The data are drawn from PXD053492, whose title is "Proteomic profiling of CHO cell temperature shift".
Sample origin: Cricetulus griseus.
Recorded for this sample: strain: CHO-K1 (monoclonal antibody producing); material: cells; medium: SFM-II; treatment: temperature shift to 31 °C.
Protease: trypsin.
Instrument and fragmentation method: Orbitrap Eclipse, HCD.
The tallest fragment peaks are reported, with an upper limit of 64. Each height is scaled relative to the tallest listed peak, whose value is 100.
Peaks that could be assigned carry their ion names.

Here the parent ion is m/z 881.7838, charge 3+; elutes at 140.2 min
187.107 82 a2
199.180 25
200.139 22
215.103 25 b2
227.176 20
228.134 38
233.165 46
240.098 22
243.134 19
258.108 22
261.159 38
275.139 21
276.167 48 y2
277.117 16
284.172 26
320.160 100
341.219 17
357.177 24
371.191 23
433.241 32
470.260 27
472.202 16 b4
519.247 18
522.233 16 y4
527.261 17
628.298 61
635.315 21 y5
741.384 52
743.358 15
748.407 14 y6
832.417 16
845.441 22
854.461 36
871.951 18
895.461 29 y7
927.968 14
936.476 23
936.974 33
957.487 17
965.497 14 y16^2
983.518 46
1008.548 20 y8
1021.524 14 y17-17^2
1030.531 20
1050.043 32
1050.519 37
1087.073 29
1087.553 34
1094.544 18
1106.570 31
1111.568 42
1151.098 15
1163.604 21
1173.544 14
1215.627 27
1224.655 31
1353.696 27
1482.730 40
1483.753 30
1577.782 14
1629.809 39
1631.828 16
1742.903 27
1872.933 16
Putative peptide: DVEQLEQLIESHDVIFLLMDTR
Confidence: probable, 90%
Modified residues: none; Calculated mass: 2642.3262 Da; Intensity explained: 17%; Backbone bonds with an ion: 9 of 21; Measured neutral mass: 2642.330 Da
Probable co-eluting peptide: TAFLLNIELFEELQELLTQDHK, charge 3, m/z 882.13; its peaks: 284.172 (y2) | 320.160 (b3) | 433.241 (b4) | 741.384 (y6) | 983.518 (y8) | 1111.568 (y9) | 1224.655 (y10) | 1353.696 (y11) | 1482.730 (y12) | 1629.809 (y13)